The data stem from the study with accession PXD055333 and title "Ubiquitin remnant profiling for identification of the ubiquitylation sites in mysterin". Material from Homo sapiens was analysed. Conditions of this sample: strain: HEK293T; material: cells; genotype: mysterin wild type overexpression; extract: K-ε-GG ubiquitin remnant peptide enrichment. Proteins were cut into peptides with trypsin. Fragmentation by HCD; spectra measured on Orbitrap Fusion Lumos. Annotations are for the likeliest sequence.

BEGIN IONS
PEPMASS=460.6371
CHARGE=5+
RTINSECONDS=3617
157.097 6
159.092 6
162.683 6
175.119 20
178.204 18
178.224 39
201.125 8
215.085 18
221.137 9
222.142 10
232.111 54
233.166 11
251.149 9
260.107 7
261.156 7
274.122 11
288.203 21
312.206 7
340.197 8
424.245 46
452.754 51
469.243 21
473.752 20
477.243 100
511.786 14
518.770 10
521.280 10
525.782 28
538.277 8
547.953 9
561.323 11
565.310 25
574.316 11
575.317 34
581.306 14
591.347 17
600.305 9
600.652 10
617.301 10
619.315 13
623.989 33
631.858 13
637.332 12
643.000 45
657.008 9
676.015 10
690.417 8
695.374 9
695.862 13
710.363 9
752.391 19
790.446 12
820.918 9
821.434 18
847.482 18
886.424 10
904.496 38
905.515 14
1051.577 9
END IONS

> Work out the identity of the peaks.
175.119 -> y1 +R, 288.203 -> y2 +I, 565.310 -> y5 +GGY, 904.496 -> y7 +PK[+114.0429], 452.754 -> y7++, 521.280 -> y8++ +H, 695.862 -> y10++ +YW, 752.391 -> y11++ +L, 820.918 -> y12++ +H, 581.306 -> y13+++ +T, 619.315 -> y14+++ +N, 643.000 -> y15+++ +A, 676.015 -> y16+++ +V, 274.122 -> b2 +IC[+57.0215], 617.301 -> internal-PK[+114.0429]GGY, 159.092 -> imm. W

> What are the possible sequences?
IC[+57.0215]VANTHLYWHPK[+114.0429]GGYIR
ID confidence: confident

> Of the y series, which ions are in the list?
y1, y2, y5, y7, y8, y10, y11, y12, y13, y14, y15 and y16.

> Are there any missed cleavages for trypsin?
No missed cleavages.

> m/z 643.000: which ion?
The ion y15+++ gives the peak at m/z 643.000; it corresponds to the last 15 residues (ANTHLYWHPKGGYIR), charge 3+.